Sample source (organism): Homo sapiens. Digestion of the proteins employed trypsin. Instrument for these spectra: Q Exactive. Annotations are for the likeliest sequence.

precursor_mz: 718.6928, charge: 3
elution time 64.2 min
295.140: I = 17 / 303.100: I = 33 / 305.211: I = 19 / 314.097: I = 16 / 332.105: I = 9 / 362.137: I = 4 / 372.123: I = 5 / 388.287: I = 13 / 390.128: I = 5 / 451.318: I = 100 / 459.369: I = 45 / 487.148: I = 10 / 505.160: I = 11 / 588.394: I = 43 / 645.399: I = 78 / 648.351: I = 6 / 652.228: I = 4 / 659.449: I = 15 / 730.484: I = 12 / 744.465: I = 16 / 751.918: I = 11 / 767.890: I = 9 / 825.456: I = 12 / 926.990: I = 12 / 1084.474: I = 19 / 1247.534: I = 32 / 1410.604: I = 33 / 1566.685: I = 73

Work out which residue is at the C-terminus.
K (lysine).

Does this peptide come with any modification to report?
Yes. Modification entry: acetylation on the N-terminus and a TMTpro tag on K14.

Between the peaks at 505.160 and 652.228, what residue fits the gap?
The residue matching the gap of 147.068 is phenylalanine (F), residue mass 147.068.

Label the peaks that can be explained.
y1 = 451.318, y3 = 645.399, y4 = 744.465, y9(2+) = 751.918, y10(2+) = 825.456, b2 = 303.100, b3 = 390.128, b4 = 505.160, b5 = 652.228, b8 = 1084.474, b9 = 1247.534, b10 = 1410.604, b12 = 1566.685, b3-18 = 372.123, b4-18 = 487.148, a3 = 362.137, internal-ESD-18 = 314.097, internal-ESD = 332.105, tag ion = 305.211

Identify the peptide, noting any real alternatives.
(ac)-MESDFYLRYYVGHK(tmtpro)
Estimated confidence: 99%
Also possible: none found

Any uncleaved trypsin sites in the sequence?
The enzyme failed to cut after R8, giving a count of 1.

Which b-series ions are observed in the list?
b2, b3, b4, b5, b8, b9, b10 and b12.

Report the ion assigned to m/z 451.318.
The identity of the m/z 451.318 peak is y1: the last residue (K), charge 1+.